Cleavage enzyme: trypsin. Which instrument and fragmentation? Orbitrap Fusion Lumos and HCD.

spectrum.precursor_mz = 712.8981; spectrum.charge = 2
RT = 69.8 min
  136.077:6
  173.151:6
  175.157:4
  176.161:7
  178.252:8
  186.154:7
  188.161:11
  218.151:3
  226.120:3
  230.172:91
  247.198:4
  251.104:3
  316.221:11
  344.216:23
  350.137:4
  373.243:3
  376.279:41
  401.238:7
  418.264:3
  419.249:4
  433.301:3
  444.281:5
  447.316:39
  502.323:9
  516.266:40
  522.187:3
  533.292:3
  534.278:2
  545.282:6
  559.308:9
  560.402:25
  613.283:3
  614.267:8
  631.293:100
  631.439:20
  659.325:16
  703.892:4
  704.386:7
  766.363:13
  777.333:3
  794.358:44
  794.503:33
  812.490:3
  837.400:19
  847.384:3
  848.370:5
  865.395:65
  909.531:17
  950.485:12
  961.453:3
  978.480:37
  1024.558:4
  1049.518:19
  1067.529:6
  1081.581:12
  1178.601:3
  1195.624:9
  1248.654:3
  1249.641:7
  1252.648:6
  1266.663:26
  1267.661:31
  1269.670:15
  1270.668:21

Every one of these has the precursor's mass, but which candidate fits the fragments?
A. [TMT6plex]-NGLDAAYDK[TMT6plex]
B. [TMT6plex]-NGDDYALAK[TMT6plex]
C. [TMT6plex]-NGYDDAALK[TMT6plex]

Candidate B. Matches among the b and y ions: 6 for A, 17 for B and 11 for C.

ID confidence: 0.99
Identified fragments:
136.077 imm Y
230.172 whole tag
316.221 y4++
344.216 b1
350.137 internal-DYA
373.243 a2
376.279 y1
401.238 b2
447.316 y2
516.266 b3
560.402 y3
613.283 b4-H2O
614.267 b4-NH3
631.293 b4
631.439 y4
703.892 precursor-H2O++
704.386 precursor-NH3++
766.363 a5
777.333 b5-NH3
794.358 b5
794.503 y5
837.400 a6
847.384 b6-H2O
848.370 b6-NH3
865.395 b6
909.531 y6
950.485 a7
961.453 b7-NH3
978.480 b7
1024.558 y7
1049.518 b8
1081.581 y8